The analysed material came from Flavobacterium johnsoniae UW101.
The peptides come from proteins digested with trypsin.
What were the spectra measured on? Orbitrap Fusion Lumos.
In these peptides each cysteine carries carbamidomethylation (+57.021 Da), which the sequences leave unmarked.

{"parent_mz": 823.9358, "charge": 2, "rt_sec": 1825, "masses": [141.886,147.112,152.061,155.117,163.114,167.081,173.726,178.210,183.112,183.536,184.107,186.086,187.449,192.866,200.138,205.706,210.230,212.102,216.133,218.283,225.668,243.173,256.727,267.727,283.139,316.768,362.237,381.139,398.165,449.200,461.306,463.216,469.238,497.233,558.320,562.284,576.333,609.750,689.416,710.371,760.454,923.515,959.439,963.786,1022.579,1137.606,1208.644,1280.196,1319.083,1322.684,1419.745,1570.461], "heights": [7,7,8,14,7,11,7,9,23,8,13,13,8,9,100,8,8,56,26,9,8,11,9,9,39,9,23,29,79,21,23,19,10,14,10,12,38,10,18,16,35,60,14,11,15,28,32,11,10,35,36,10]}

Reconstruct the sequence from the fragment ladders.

The 2+ precursor ion, m/z 823.9358, has neutral mass 1645.857 Da.

y ions read from the C-terminal end; the starting point is water plus a proton (19.018):
y1 147.112: +128.094 = K
y3 362.237: +215.125 = a gap (could be K + S, in either order)
y4 461.306: +99.069 = V
y5 576.333: +115.027 = D
y6 689.416: +113.083 = L/I
y7 760.454: +71.038 = A
y8 923.515: +163.061 = Y
y9 1022.579: +99.064 = V
y10 1137.606: +115.027 = D
y11 1208.644: +71.038 = A
y12 1322.684: +114.040 = N
y13 1419.745: +97.061 = P
MH+ - last y ion: 227.12 = a gap (could be A + R, or L/I + N, or Q + V, in either order)

Putting the steps together: <227.12>PNADVYALDV<215.125>K. This is not a full sequence. Each L may be isoleucine.

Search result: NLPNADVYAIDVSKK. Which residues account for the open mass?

Gap 227.12 -> NL (227.127)
Gap 215.125 -> SK (215.127)
Calculated mass 1645.868 Da; observed 1645.857 Da.

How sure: near certain, 99%
Peak annotations: 147.112 = y1, 362.237 = y3, 461.306 = y4, 576.333 = y5, 689.416 = y6, 760.454 = y7, 923.515 = y8, 1022.579 = y9, 1137.606 = y10, 1208.644 = y11, 1322.684 = y12, 1419.745 = y13, 710.371 = y13^2+, 558.320 = y5-H2O, 200.138 = a2, 184.107 = internal-PN-CO, 186.086 = internal-NA, 212.102 = internal-PN, 216.133 = internal-SK, 283.139 = internal-PNA, 398.165 = internal-PNAD, 449.200 = internal-ADVY, 463.216 = internal-YAID, 497.233 = internal-PNADV